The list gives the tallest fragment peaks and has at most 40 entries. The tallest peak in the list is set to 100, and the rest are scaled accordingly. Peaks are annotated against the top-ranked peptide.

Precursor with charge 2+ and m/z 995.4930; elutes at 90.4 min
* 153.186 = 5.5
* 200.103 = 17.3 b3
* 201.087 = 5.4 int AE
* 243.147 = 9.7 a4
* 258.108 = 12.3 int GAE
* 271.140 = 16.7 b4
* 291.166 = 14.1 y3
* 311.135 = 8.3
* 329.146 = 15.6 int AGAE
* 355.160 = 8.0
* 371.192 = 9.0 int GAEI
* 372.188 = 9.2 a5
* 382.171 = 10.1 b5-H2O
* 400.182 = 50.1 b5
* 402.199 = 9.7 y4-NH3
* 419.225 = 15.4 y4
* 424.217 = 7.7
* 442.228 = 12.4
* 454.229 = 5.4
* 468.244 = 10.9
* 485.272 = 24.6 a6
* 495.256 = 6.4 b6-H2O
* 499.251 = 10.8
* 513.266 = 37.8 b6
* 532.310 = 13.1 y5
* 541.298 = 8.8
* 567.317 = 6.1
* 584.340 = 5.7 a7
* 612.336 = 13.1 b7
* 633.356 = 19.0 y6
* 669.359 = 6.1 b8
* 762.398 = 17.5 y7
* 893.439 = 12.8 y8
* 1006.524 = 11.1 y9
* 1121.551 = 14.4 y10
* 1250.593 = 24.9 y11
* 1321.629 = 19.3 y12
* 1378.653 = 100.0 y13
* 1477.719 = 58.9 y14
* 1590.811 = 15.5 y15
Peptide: AAGAEIVGAEDLMETIQSGK (secure, 99%)
Elemental formula: C83H140N22O32S
Monoisotopic mass: 1988.9725 Da
Precursor mass error: -0.5 ppm
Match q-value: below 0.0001
Protein's organism: Paracoccus denitrificans
Neutral mass: 1988.971 Da
Order taken from the database: A1-G3, S18-K20

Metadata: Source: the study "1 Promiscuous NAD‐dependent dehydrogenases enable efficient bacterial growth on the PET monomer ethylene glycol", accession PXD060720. In terms of species, the sample is from Paracoccus denitrificans SD1. Protease for the digest: trypsin. Fragment spectra were generated by HCD and measured on Orbitrap Exploris 480.